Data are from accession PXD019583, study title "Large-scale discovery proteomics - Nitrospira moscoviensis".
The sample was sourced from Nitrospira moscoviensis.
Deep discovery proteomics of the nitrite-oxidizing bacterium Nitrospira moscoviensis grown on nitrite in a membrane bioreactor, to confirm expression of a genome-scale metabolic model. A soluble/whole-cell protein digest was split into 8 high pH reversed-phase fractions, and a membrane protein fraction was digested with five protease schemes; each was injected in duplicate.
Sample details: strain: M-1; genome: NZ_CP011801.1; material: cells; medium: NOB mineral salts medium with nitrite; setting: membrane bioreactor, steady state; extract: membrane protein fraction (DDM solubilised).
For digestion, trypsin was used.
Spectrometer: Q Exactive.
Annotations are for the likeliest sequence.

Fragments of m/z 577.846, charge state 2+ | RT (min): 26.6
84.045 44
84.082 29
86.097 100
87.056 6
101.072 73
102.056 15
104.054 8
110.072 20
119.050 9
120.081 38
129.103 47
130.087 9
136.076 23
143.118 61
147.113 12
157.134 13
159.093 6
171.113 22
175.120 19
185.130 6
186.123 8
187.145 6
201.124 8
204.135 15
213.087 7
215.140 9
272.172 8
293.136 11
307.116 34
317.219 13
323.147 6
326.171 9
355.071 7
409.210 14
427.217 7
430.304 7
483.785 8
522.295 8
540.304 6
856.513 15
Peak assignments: imm(Q-NH3) = 84.045, imm(K-NH3) = 84.082, imm(L/I) = 86.097, imm(Q) = 101.072, y1-H2O = 129.103, y1-NH3 = 130.087, a2 = 143.118, y1 = 147.113, b2 = 171.113, y2-H2O = 186.123, y2 = 204.135, y3 = 317.219, int. PDL = 326.171, int. PDLT = 427.217, y4 = 430.304, y9-H2O 2+ = 483.785, int. PDLTI = 540.304, y8 = 856.513
Likeliest peptide: GIQPDLTILGK, probability 0.99
PTMs: none
Molecular formula: C52H91N13O16
Theoretical neutral mass: 1153.6707 Da
Explained intensity: 63%
Backbone bonds with an ion: 6 of 10
Protein's organism: Nitrospira moscoviensis
Observed mass: 1153.677 Da